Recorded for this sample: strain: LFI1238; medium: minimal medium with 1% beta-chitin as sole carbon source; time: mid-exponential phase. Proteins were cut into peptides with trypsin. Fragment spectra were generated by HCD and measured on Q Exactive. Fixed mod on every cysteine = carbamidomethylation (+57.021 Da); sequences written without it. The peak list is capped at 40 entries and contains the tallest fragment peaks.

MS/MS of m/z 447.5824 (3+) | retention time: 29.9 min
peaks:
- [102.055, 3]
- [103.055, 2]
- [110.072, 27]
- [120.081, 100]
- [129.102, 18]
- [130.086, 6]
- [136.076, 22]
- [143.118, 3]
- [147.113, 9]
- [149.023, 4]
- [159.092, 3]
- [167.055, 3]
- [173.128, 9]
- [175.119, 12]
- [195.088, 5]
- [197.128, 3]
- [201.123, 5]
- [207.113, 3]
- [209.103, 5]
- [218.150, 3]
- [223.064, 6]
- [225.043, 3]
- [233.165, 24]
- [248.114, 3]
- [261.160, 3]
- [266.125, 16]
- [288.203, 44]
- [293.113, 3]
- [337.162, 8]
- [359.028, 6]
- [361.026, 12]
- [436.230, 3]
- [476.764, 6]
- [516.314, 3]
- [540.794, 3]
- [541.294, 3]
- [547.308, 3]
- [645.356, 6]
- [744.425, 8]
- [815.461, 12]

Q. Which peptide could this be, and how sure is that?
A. FLAGHAVELDLR
Confidence in the match: almost certain
Not ruled out: none

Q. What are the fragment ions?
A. 120.081: imm(F), 288.203: y2, 110.072: imm(H), 233.165: a2, 266.125: internal-AGH, 175.119: y1, 815.461: y7, 337.162: internal-AGHA, 744.425: y6, 476.764: y8^2+, 645.356: y5, 209.103: internal-HA, 195.088: internal-GH, 541.294: y10^2+ isotope, 540.794: y10^2+, 102.055: imm(E), 261.160: b2, 516.314: y4

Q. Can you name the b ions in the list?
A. b2.

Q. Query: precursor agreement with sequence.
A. The mass error is +0.4 ppm, as the calculated m/z is 447.5822.

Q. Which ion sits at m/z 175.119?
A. m/z 175.119 corresponds to y1, i.e. the last residue (R), charge 1+.

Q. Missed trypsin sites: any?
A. There are none.